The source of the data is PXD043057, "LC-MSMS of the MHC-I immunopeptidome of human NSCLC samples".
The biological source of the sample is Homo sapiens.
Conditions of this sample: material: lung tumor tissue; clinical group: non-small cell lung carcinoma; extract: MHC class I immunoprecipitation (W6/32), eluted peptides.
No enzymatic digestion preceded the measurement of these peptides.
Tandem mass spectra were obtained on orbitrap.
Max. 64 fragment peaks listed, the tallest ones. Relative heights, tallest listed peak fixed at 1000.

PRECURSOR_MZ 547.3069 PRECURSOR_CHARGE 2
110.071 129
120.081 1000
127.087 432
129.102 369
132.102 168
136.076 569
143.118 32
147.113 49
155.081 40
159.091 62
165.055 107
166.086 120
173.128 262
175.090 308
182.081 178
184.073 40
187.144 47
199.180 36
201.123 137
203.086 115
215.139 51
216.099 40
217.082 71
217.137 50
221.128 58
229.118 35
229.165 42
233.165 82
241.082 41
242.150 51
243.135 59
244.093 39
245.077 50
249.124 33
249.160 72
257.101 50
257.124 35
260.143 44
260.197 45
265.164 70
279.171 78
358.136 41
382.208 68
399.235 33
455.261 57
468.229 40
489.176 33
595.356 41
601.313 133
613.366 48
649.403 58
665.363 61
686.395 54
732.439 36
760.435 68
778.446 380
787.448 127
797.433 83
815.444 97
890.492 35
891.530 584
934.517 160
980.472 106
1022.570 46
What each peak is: y1 at 132.102; y2 at 279.171; y5 at 649.403; y6 at 778.446; y7 at 891.530; y8 at 1022.570; b2 at 203.086; b5 at 601.313; b7 at 815.444; y6-H2O at 760.435; b7-H2O at 797.433; a2 at 175.090; a7 at 787.448; internal IT-CO at 187.144; internal IT at 215.139; internal TF-CO at 221.128; internal LE at 243.135; internal TF at 249.124; internal LER at 399.235; F immonium at 120.081
Best match: AMLERITFI
Estimated confidence: 0.50
Could also be: AMIERITFI - 0.50
Observed mass: 1092.599 Da